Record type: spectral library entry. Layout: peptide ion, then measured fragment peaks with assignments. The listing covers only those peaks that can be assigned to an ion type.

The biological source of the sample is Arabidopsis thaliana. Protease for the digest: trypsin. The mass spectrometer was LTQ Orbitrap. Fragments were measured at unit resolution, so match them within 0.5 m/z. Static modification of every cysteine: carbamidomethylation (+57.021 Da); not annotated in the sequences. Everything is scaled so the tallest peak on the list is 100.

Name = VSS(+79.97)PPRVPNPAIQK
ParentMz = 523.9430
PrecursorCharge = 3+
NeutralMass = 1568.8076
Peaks
187.2; 2.3 "b2"
354.1; 3.8 "b3"
384.2; 3.9 "y7 2+"
429.4; 100.0 "y12-H3PO4 3+"
485.1; 8.2 "y13-H2O 3+"
560.6; 22.4 "y10 2+"
609.1; 65.1 "y11 2+"
643.6; 18.1 "y12-H3PO4 2+"
687.2; 18.4 "y13-H3PO4 2+ or b6-NH3"
692.5; 33.1 "y12 2+"
736.1; 34.5 "y13 2+"
Probability: 99%

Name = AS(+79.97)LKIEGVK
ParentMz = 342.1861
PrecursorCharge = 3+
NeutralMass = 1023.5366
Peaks
229.2; 2.6 "y2-NH3"
303.3; 2.1 "y3"
309.6; 100.0 "precursor-H3PO4 3+"
393.9; 6.1 "y7 2+"
428.3; 4.2 "y8-H3PO4 2+"
477.3; 2.5 "y8 2+"
Probability: 98%

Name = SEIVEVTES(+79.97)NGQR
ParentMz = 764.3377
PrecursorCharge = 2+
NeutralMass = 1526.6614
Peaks
303.3; 4.1 "y2"
330.2; 8.7 "b3"
474.3; 9.7 "y4"
540.4; 8.3 "b5-H2O"
543.3; 10.3 "y5-H3PO4"
558.2; 9.9 "b5"
623.3; 4.9 "y5-H2O"
629.4; 9.8 "a6"
639.3; 16.0 "b6-H2O"
641.4; 23.1 "y5"
656.5; 8.8 "y11 2+"
657.4; 34.1 "b6"
672.4; 15.6 "y6-H3PO4"
673.4; 6.1 "y6-H3PO4 iso1"
715.5; 100.0 "precursor-H3PO4 2+"
730.4; 10.2 "a7"
740.3; 20.2 "b7-H2O"
741.4; 8.2 "b7-H2O iso1"
773.3; 13.6 "y7-H3PO4"
871.4; 49.7 "y7"
887.3; 9.3 "b8"
970.4; 32.9 "y8"
1001.6; 9.7 "y9-H3PO4"
1099.5; 23.0 "y9"
1198.5; 12.5 "y10"
1225.5; 4.3 "b11"
1353.5; 8.7 "b12"
Probability: 99%